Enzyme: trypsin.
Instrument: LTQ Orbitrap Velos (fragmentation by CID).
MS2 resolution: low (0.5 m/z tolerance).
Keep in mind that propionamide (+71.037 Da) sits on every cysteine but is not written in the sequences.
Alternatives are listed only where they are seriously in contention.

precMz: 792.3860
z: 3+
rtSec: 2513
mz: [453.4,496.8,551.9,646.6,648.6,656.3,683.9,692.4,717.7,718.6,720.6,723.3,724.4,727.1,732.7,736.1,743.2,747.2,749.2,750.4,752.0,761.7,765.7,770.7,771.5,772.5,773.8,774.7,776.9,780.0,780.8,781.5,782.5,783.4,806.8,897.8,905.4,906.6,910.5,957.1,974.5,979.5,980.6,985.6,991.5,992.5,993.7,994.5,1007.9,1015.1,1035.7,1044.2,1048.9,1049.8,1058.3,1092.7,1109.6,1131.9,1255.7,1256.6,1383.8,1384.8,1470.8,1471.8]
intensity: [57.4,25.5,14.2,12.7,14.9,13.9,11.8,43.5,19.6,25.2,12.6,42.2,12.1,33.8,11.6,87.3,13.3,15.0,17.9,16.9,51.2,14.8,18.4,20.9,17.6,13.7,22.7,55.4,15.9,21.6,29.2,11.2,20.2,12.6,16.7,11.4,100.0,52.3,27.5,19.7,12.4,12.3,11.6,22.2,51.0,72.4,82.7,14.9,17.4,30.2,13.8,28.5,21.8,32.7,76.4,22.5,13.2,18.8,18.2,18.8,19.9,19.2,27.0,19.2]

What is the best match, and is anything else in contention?
IFEGQAHPVLYQSPTDM[+15.9949]GVNR
Certainty: near certain

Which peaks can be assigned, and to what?
- y8, 905.4
- b13++, 736.1
- y18++, 993.7
- y19++, 1058.3
- y9, 992.5
- y8++, 453.4
- y8 13C, 906.6
- b12++, 692.4
- b13-H2O++, 727.1
- b19++, 1044.2
- b13, 1470.8
- y9++, 496.8
- b10, 1092.7
- b12, 1383.8
- b13 13C, 1471.8
- b12 13C, 1384.8
- y20++, 1131.9
- b11, 1255.7
- y9-H2O, 974.5
- b9, 979.5

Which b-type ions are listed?
b9, b10, b11, b12, b13 and b19.

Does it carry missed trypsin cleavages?
There are none.

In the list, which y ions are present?
y8, y9, y18, y19 and y20.